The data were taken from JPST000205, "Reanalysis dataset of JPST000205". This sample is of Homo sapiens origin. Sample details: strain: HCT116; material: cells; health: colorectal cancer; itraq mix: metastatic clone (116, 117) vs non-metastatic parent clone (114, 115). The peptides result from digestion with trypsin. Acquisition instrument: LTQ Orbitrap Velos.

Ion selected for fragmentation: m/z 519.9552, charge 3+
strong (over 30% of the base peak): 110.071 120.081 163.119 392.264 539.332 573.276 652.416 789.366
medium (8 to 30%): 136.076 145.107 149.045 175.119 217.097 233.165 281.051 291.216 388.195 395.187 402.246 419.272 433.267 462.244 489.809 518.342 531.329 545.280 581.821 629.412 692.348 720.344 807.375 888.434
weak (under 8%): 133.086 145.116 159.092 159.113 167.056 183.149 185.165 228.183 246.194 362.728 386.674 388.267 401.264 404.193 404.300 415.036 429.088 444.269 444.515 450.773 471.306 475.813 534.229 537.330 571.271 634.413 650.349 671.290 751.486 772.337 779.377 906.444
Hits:
* (itraq4)-QDGQFSVLFTK(itraq4) 99%
Modified residues: an iTRAQ 4-plex tag on the N-terminus and an iTRAQ 4-plex tag on K11
Molecular formula: C66[13C]6H112N16[15N]2O20
Precursor error: -0.3 ppm
Explained intensity: 54%
Bonds covered: 8 of 10
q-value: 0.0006
Protein: Alpha-2-HS-glycoprotein (AHSG, P12763)
Protein positions: 121-131
Species: Bos taurus
Observed mass: 1556.844 Da
Assignments: {"120.081": "imm. F", "291.216": "y(1)", "388.195": "b(2)", "392.264": "y(2)", "539.332": "y(3)", "545.280": "a(4)", "573.276": "b(4)", "652.416": "y(4)", "692.348": "a(5)", "720.344": "b(5)", "751.486": "y(5)", "779.377": "a(6)", "789.366": "b(6)-H2O", "807.375": "b(6)", "888.434": "b(7)-H2O", "906.444": "b(7)"}